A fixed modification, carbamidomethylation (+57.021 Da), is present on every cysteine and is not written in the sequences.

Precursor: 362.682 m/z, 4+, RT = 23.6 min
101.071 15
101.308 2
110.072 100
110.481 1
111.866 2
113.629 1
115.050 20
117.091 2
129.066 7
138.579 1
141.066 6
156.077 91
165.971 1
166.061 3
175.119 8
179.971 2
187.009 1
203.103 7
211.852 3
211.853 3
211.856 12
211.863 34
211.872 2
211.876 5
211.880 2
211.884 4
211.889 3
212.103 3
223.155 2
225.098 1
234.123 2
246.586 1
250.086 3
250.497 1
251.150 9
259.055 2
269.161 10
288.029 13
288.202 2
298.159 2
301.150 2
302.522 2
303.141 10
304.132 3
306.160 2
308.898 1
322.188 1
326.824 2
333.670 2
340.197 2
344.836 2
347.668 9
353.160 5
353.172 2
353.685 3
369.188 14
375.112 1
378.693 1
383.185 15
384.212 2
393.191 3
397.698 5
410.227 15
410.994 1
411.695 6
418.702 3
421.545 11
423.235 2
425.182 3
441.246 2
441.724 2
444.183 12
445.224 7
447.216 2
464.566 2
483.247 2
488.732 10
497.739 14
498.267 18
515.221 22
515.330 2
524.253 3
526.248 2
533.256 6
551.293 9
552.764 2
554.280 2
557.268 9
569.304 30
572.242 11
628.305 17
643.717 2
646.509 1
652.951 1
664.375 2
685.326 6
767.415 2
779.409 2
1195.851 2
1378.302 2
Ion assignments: 156.077 -> y1 +H; 269.161 -> y2 +L; 340.197 -> y3 +A; 441.246 -> y4 +T; 498.267 -> y5 +G; 569.304 -> y6 +A; 353.685 -> y7++ +H; 410.227 -> y8++ +L; 421.545 -> y12+++; 445.224 -> y13+++ +A; 115.050 -> b2 +GG; 251.150 -> y2-H2O; 322.188 -> y3-H2O; 423.235 -> y4-H2O; 551.293 -> y6-H2O; 225.098 -> b4-H2O; 101.071 -> int. GA-CO; 129.066 -> int. GA; 301.150 -> int. AGTA; 444.183 -> int. GRDD; 110.072 -> Imm-H
Top candidate: GGAGRDDLHAGTALH - confident
Mods: none
Calculated mass: 1446.6964 Da
Explained intensity: 51%
Protein match: POU domain, class 3, transcription factor 3 (POU3F3, P20264)
Species: Homo sapiens
Order not shown by the fragments: G4-D7

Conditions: Taxon: Homo sapiens. Experimental condition: strain: U2OS; material: cells; extract: SUMO-modified peptides enriched; method: Q Exactive HF, fractionated; fraction: fraction 1. Fragmentation was done with HCD.